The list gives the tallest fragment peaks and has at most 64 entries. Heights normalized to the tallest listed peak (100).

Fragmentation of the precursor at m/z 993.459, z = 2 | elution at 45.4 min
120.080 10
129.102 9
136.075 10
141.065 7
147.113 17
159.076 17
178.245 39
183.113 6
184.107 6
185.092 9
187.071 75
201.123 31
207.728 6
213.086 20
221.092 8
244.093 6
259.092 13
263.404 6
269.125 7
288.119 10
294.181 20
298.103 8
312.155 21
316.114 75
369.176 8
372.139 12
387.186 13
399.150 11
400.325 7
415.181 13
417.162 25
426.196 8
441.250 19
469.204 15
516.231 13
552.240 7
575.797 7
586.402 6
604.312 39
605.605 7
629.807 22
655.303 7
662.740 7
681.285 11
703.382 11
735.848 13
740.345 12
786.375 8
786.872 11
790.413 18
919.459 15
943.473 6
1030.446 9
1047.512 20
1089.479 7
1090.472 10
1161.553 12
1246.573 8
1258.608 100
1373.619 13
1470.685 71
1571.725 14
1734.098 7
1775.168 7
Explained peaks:
147.113 → y1
294.181 → y2
441.250 → y3
604.312 → y4
703.382 → y5
790.413 → y6
919.459 → y7
1047.512 → y9
1161.553 → y10
1258.608 → y11
629.807 → y11(2+)
1373.619 → y12
1470.685 → y13
735.848 → y13(2+)
1571.725 → y14
786.375 → y14(2+)
187.071 → b2
316.114 → b3
415.181 → b4
516.231 → b5
129.102 → y1-H2O
298.103 → b3-H2O
159.076 → a2
288.119 → a3
387.186 → a4
183.113 → int(VT-H2O)
185.092 → int(PD-CO)
201.123 → int(VT)
213.086 → int(PD)
259.092 → int(EE)
269.125 → int(PNG)
469.204 → int(PNGAE)
552.240 → int(PDPNGA)
120.080 → imm(F)
136.075 → imm(Y)
786.872 → y14(2+)+i
Peptide call: GEEVTPDPNGAESVYFFK
Confidence: 0.99
Mods: none | Formula: C90H128N20O31 | Theoretical neutral mass: 1984.9054 Da | Explained intensity: 73%

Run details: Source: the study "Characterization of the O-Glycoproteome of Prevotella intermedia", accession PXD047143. Source organism: Prevotella intermedia ATCC 25611 = DSM 20706. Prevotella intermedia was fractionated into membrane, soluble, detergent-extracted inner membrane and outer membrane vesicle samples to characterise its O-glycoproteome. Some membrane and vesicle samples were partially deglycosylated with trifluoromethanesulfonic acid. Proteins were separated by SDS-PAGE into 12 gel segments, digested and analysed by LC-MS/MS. Protein cleavage by trypsin. Instrument for these spectra: Orbitrap Fusion Lumos.